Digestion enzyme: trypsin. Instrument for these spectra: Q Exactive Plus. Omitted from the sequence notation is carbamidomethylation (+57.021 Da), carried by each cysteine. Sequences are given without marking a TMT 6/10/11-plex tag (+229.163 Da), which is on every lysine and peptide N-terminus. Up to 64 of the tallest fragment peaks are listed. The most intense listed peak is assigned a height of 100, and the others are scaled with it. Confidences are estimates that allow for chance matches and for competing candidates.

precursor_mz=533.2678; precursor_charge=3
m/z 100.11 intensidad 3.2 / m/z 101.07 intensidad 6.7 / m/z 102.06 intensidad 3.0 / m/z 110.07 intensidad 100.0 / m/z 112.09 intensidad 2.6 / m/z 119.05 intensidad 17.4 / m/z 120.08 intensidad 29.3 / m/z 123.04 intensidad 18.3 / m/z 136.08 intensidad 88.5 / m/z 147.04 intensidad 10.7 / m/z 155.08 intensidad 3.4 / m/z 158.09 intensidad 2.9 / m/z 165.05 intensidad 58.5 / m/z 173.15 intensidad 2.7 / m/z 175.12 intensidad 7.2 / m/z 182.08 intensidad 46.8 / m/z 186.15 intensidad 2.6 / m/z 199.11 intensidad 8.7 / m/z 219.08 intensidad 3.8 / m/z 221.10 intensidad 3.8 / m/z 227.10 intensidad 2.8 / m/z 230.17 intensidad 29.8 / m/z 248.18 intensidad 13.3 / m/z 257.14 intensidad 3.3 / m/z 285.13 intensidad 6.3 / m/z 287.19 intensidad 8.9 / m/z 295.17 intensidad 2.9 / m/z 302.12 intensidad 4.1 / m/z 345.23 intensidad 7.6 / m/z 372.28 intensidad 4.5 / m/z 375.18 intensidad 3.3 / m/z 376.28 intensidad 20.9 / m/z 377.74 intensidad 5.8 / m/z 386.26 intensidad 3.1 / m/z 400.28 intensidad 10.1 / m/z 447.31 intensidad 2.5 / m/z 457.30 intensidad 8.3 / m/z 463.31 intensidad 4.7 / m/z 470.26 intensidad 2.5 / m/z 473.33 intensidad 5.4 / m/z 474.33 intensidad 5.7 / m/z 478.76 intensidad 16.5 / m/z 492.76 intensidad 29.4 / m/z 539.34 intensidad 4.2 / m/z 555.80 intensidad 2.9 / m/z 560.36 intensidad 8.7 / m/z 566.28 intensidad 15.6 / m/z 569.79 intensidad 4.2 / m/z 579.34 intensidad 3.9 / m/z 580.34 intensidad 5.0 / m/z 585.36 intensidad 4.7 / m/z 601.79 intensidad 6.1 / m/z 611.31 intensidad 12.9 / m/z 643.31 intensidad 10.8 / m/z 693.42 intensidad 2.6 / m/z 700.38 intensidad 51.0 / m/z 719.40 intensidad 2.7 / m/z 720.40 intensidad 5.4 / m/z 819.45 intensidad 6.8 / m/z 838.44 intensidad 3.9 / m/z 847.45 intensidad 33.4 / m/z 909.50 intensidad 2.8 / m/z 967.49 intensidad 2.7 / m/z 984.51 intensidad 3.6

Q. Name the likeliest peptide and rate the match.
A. GLGQDFHM[Oxidation]ATLY (confidence 0.99)

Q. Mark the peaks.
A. 101.07: imm Q; 110.07: imm H; 120.08: imm F; 136.08: imm Y; 182.08: y1+; 219.08: M[Oxidation]A internal; 230.17: intact tag; 257.14: FH-CO internal; 285.13: FH internal; 287.19: b1+; 295.17: y2+; 372.28: a2+; 400.28: b2+; 457.30: b3+; 492.76: b7++; 566.28: b8++; 585.36: b4+; 601.79: b9++; 643.31: b10-H2O++; 700.38: b5+; 819.45: a6+; 847.45: b6+; 984.51: b7+

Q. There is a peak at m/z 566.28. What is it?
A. Ion b8++ is the peak at m/z 566.28: the first 8 residues (GLGQDFHM), charge 2+.